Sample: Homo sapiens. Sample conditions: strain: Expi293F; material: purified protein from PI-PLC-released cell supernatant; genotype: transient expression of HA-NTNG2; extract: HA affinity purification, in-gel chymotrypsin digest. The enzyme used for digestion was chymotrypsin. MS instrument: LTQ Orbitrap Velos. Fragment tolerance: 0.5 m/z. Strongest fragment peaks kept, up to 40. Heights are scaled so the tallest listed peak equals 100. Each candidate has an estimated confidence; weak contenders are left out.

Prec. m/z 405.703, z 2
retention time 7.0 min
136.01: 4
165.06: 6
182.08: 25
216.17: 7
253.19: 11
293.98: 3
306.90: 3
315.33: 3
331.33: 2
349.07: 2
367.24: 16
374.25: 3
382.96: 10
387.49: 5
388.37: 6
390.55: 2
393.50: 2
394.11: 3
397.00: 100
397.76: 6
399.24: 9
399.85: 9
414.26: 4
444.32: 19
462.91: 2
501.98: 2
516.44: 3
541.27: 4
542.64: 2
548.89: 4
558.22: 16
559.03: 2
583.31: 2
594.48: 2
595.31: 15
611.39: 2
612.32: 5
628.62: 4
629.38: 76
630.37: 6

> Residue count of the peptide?
The peptide has 7 residues.

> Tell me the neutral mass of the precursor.
The value is 809.391 Da, the product of (m/z − 1.00728) and 2.

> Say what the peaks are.
y1 182.08, y2 253.19, y3 367.24, y5 595.31, b2 216.17, b4 444.32, b5 558.22, b6 629.38, y1-NH3 165.06, b5-NH3 541.27, b6-H2O 611.39, b6-NH3 612.32, precursor-H2O^2 397.00, b5 iso1 559.03, b6 iso1 630.37

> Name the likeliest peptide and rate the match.
1) SKDINAY | 99%

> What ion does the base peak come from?
At m/z 397.00 the ion is precursor-H2O^2, which denotes the whole peptide after loss of water.

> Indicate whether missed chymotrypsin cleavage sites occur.
No, none.

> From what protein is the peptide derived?
Peroxiredoxin-6 (PRDX6, P30041), residues 83 to 89.

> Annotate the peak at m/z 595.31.
mz=595.31; ion=y5; description=the last 5 residues (DINAY), charge 1+